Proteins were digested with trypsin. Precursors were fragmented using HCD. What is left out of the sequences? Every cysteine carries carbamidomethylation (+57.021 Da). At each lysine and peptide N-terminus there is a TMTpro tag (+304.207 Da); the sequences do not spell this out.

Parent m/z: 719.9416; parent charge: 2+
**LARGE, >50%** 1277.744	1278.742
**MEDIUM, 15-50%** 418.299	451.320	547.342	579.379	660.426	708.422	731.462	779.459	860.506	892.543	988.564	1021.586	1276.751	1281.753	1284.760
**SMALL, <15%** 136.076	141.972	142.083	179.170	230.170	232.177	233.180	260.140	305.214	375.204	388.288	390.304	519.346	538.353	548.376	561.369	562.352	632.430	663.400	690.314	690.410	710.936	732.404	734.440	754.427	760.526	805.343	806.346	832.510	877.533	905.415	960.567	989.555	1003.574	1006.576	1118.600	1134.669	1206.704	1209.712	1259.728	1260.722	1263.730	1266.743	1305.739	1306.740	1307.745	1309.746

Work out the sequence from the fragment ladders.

Converting the precursor at m/z 719.9416 (2+) to neutral mass gives 1437.869 Da.

y fragments, read from the C-terminus, starting with one water and one proton (19.018):
y1 451.320: +432.302 = K(+304.21)
y2 579.379: +128.059 = Q
y3 708.422: +129.043 = E
y4 779.459: +71.037 = A
y5 892.543: +113.084 = L/I
y6 1021.586: +129.043 = E
What is left from the last y ion to MH+: 417.29 = L/I with the terminal +304.21

b ions, from the N-terminus, starting at a proton (1.007):
b1 418.299: +417.292 = L/I with the terminal +304.21
b2 547.342: +129.043 = E
b3 660.426: +113.084 = L/I
b4 731.462: +71.036 = A
b5 860.506: +129.044 = E
b6 988.564: +128.058 = Q
From the final b ion to the full peptide (MH+, water subtracted): 432.30 = K(+304.21)

The match is LELAEQK (calculated mass 1437.869 Da). The masses do not tell L from I, so that choice is not read from the ladders.

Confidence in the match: 0.99
Identified fragments: 305.21 [intact tag], 390.30 [a1], 418.30 [b1], 451.32 [y1], 519.35 [a2], 547.34 [b2], 561.37 [y2-H2O], 562.35 [y2-NH3], 579.38 [y2], 632.43 [a3], 660.43 [b3], 690.41 [y3-H2O], 708.42 [y3], 710.94 [prec-H2O 2+], 731.46 [b4], 779.46 [y4], 832.51 [a5], 860.51 [b5], 892.54 [y5], 960.57 [a6], 988.56 [b6], 1003.57 [y6-H2O], 1021.59 [y6]